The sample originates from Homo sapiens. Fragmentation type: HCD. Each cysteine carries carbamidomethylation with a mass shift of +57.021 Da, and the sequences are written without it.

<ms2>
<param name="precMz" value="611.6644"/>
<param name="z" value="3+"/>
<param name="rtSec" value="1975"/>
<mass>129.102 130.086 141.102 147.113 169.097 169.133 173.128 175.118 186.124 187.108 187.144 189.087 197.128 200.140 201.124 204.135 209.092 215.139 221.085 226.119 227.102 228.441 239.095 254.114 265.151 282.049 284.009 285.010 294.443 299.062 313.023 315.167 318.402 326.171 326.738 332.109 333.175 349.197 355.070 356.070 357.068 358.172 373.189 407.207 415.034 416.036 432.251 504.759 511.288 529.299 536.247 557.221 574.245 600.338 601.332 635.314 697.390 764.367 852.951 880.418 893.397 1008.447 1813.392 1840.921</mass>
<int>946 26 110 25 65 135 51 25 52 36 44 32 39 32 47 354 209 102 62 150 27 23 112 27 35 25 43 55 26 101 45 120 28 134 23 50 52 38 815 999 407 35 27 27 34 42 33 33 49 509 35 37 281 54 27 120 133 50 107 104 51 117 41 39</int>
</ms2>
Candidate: KPEGVREPDKPAPVEGK 0.99
Precursor error: -4.3 ppm; Share of listed intensity explained: 36%; Backbone bonds with an ion: 10 of 16; Protein match: Reticulon-1 (RTN1, Q16799); Protein's organism: Homo sapiens; Precursor neutral mass: 1831.971 Da
Fragment assignments:
ion	m/z
y1 +K	147.113
y2 +G	204.135
y3 +E	333.175
y4 +V	432.251
y5 +P	529.299
y5²⁺	265.151
y6 +A	600.338
y7 +P	697.390
y7²⁺	349.197
y16²⁺	852.951
b5	511.288
b9²⁺	504.759
y1-H2O	129.102
y1-NH3	130.086
y2-H2O	186.124
y2-NH3	187.108
y3-H2O	315.167
b3-H2O²⁺	169.097
internal PVE	326.171